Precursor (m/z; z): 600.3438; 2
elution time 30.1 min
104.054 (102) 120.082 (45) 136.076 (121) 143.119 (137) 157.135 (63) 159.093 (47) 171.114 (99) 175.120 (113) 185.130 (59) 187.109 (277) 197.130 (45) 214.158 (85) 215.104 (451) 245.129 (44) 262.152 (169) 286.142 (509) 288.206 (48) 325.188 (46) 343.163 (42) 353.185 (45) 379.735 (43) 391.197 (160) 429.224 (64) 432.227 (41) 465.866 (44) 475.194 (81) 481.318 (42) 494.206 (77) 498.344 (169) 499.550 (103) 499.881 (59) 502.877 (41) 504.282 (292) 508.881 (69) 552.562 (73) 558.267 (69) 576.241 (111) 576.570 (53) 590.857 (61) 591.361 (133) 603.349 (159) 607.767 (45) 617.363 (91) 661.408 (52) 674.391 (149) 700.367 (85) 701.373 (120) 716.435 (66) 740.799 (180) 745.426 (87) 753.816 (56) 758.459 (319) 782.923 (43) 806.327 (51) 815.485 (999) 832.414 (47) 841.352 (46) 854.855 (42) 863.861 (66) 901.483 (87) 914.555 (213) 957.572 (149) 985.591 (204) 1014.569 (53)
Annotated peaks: 175.120 y1, 288.206 y2, 498.344 y4, 661.408 y5, 758.459 y6, 379.735 y6++, 815.485 y7, 914.555 y8, 985.591 y9, 215.104 b2, 286.142 b3, 481.318 y4-NH3, 187.109 a2, 143.119 int(VA-CO), 171.114 int(VA), 325.188 int(AVGP), 136.076 immonium Y
Sequences that fit: {"DVAVGPYPLIR": "secure, 99%"}
Modified residues: none
Theoretical neutral mass: 1198.6710 Da
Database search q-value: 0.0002
Precursor neutral mass: 1198.673 Da
Order taken from the database: D1-V2, P8-L9

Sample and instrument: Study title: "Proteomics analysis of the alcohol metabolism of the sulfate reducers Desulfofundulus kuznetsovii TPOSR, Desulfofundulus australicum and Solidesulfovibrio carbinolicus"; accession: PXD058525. Sample details: material: cells; genotype: wild type; treatment: electron donor: ethanol; dose: 20 mM; medium: sulfate basal medium with cobalt and vitamin B12; time: mid-exponential phase. Protease: trypsin. Mass spectrometer: Orbitrap Exploris 480. Fragmentation method: HCD.